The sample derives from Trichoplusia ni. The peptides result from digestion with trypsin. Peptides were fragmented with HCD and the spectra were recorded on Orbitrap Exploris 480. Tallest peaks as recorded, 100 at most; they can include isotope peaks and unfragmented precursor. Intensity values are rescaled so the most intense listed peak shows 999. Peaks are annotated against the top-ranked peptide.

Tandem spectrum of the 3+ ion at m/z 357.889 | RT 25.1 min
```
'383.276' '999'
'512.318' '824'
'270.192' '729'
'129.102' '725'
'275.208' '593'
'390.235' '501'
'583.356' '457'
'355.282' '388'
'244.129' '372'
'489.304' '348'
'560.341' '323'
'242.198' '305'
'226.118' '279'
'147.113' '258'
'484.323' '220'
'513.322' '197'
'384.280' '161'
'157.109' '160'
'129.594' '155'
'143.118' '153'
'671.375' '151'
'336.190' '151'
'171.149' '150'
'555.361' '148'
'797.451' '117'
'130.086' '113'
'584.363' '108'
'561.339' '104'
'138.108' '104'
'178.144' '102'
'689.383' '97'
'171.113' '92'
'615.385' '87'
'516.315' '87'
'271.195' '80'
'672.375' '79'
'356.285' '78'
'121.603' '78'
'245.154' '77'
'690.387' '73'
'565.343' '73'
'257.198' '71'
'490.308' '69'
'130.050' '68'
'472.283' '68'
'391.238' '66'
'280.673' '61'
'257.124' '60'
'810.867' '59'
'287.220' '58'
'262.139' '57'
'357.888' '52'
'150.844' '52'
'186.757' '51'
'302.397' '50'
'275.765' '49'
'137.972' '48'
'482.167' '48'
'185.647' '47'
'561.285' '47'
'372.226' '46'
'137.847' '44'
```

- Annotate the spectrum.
  383.276 = b3, 512.318 = b4, 270.192 = b2, 129.102 = y1-H2O, 275.208 = y2, 390.235 = y3, 583.356 = b5, 355.282 = a3, 244.129 = internal DK, 489.304 = y4, 560.341 = y5, 242.198 = a2, 147.113 = y1, 484.323 = a4, 513.322 = b4 13C, 384.280 = b3 13C, 129.594 = y2-NH3(2+), 143.118 = internal AV-CO, 671.375 = y6-H2O, 336.190 = y6-H2O(2+), 555.361 = a5, 797.451 = b7, 130.086 = y1-NH3, 584.363 = b5 13C, 561.339 = y5 13C, 138.108 = y2(2+), 689.383 = y6, 171.113 = internal AV, 271.195 = b2 13C, 672.375 = y6-H2O 13C, 356.285 = a3 13C, 245.154 = y4(2+), 690.387 = y6 13C, 565.343 = b5-H2O, 257.198 = y2-H2O, 490.308 = y4 13C, 391.238 = y3 13C, 280.673 = y5(2+), 357.888 = p(3+), 372.226 = y3-H2O

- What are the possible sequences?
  {"RLIEAVDKK": 0.99}

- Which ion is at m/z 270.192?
  m/z 270.192 is b2: the first 2 residues (RL), charge 1+.

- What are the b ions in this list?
  b2, b3, b4, b5 and b7.

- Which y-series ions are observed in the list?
  y1, y2, y3, y4, y5 and y6.

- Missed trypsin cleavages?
  Yes; the enzyme missed 2, after R1 and K8.